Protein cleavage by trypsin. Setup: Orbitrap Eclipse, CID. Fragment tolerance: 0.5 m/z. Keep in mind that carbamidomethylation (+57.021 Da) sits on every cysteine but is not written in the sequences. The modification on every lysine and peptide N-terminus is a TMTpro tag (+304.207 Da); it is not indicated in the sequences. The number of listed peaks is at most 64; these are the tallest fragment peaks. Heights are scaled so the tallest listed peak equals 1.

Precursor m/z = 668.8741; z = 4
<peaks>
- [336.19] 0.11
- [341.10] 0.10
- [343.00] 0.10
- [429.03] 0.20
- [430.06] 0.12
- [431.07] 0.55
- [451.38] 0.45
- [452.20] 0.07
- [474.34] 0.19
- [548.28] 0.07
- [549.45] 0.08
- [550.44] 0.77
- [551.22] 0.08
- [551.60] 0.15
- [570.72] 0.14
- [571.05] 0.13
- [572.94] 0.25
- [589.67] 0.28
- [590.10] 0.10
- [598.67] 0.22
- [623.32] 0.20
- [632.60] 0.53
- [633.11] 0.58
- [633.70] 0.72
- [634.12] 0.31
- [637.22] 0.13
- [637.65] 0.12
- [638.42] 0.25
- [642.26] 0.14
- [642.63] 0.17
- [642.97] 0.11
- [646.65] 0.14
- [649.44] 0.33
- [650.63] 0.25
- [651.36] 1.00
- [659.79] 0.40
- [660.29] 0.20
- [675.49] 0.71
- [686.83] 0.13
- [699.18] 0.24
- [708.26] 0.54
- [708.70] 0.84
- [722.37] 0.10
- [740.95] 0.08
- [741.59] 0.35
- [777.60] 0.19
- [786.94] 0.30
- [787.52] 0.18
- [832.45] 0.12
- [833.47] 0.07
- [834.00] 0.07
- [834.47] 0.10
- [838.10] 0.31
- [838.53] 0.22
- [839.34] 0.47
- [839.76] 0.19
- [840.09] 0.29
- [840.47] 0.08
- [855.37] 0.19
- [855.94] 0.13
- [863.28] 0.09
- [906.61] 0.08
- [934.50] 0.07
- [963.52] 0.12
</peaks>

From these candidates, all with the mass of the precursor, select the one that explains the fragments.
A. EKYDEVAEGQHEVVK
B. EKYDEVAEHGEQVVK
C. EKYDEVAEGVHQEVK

Answer: B
Matched b and y ions: 14 for A, 20 for B and 11 for C.

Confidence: near certain, 99%
Ion assignments:
y1+ 451.38
y1+ isotope 452.20
y2+ 550.44
b4++ 572.94
b5++ 637.65
y3+ 649.44
b12+++ 675.49
b13+++ 708.70
b7++ 722.37
b14+++ 741.59
y4+ 777.60
b8++ 786.94
a2+ 838.53
y5+ 906.61
y6+ 963.52